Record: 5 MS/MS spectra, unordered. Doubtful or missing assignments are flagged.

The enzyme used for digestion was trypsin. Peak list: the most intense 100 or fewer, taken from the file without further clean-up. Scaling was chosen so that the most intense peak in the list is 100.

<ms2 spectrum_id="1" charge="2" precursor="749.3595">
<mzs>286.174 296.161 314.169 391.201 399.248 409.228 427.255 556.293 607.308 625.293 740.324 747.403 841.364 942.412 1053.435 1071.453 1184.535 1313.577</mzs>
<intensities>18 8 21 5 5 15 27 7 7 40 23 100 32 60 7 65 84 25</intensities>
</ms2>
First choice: K(+56.03)ELETTDSEYAR [0.45]; alternatively (+56.03)-KELETTDSEYAR [0.45]
Positional isomers that this scan does not fully resolve.
Precursor neutral mass: 1496.704 Da
Labelled peaks for the first candidate: 625.29 y5+; 740.32 y6+; 841.36 y7+; 942.41 y8+; 1071.45 y9+; 1184.54 y10+; 1313.58 y11+; 314.17 b2+; 427.26 b3+; 556.29 b4+; 1053.44 y9-H2O+; 296.16 b2-H2O+; 286.17 a2+

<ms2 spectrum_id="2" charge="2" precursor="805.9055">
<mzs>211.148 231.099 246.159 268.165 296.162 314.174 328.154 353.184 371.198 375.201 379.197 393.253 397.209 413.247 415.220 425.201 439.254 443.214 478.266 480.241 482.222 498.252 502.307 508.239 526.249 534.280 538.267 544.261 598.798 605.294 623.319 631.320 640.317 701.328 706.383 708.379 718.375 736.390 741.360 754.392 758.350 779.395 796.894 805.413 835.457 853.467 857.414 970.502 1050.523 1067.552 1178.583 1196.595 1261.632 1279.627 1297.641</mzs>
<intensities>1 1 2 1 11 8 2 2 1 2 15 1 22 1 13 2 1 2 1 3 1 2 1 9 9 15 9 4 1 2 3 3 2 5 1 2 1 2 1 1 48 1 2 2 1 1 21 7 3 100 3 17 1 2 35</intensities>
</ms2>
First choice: EK(+56.03)TEPLVGYYEAR [0.90]
Calculated monoisotopic mass: 1609.7988 Da | Share of listed intensity explained: 84% | Precursor neutral mass: 1609.796 Da
Labelled peaks: 246.16 y2+; 375.20 y3+; 538.27 y4+; 701.33 y5+; 758.35 y6+; 857.41 y7+; 970.50 y8+; 1067.55 y9+; 534.28 y9++; 1196.60 y10+; 598.80 y10++; 1297.64 y11+; 314.17 b2+; 415.22 b3+; 544.26 b4+; 754.39 b6+; 853.47 b7+; 1050.52 y9-NH3+; 1178.58 y10-H2O+; 1279.63 y11-H2O+; 640.32 y11-H2O++; 296.16 b2-H2O+; 397.21 b3-H2O+; 526.25 b4-H2O+; 736.39 b6-H2O+; 835.46 b7-H2O+; 796.89 prec-H2O++; 231.10 int. TE; 439.25 int. EPLV

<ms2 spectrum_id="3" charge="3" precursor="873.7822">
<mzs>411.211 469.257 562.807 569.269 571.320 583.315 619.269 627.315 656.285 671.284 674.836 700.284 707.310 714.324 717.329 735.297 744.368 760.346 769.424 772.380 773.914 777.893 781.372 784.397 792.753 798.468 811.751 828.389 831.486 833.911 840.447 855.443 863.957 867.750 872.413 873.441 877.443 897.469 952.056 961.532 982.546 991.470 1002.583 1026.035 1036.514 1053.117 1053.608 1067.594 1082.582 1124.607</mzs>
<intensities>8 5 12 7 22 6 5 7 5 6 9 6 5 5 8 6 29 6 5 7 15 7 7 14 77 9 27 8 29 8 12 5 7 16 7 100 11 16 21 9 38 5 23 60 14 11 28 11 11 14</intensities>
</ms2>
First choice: WGPDLSGLNLDDLVYYVKPAEVR [0.90]
Calculated monoisotopic mass: 2618.3381 Da | Share of listed intensity explained: 37% | Precursor neutral mass: 2618.325 Da
Labelled peaks: 571.32 y5+; 798.47 y7+; 961.53 y8+; 1124.61 y9+; 562.81 y9++; 840.45 y14++; 897.47 y15++; 1026.04 y18++; 1082.58 y19++; 792.75 y21+++; 811.75 y22+++; 569.27 b5+; 1036.51 b10-NH3+

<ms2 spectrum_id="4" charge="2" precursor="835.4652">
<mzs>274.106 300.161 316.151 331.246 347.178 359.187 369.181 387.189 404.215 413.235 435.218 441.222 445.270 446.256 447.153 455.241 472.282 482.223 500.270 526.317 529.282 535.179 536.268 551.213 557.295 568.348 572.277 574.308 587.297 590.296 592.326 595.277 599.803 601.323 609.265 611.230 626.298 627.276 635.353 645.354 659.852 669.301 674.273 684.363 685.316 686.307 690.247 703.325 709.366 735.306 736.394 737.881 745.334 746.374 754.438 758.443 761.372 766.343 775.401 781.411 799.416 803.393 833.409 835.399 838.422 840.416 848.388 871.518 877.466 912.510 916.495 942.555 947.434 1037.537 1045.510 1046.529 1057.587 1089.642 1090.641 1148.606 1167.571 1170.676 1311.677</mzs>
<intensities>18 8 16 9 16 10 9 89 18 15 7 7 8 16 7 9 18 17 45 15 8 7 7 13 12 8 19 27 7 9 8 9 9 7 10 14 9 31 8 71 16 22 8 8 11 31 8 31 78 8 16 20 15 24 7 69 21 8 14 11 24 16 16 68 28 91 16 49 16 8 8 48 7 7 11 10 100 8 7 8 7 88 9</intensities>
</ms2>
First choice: ISDAILDALIAQDK(+56.03)K [0.85]
Calculated monoisotopic mass: 1668.9298 Da | Share of listed intensity explained: 40% | Precursor neutral mass: 1668.916 Da
Labelled peaks: 446.26 y3+; 574.31 y4+; 645.35 y5+; 758.44 y6+; 871.52 y7+; 942.56 y8+; 1057.59 y9+; 1170.68 y10+; 316.15 b3+; 387.19 b4+; 500.27 b5+; 799.42 b8+; 912.51 b9+; 557.30 y4-NH3+; 369.18 b4-H2O+; 781.41 b8-H2O+; 413.24 int. DAIL

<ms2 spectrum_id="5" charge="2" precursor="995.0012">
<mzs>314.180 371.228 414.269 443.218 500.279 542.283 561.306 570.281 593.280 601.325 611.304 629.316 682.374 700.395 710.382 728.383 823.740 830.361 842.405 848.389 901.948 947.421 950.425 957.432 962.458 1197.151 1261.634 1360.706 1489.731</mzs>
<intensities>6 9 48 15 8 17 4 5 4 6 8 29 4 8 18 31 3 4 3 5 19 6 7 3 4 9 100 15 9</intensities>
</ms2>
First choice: SVK(+56.03)EEVPEEDYTLPIGK [0.40]
Precursor neutral mass: 1987.988 Da
Labelled peaks: 414.27 y4+; 1261.63 y11+; 1360.71 y12+; 1489.73 y13+; 901.95 y15++; 371.23 b3+; 500.28 b4+; 629.32 b5+; 728.38 b6+; 611.30 b5-H2O+; 710.38 b6-H2O+; 542.28 int. VK(+56.03)EE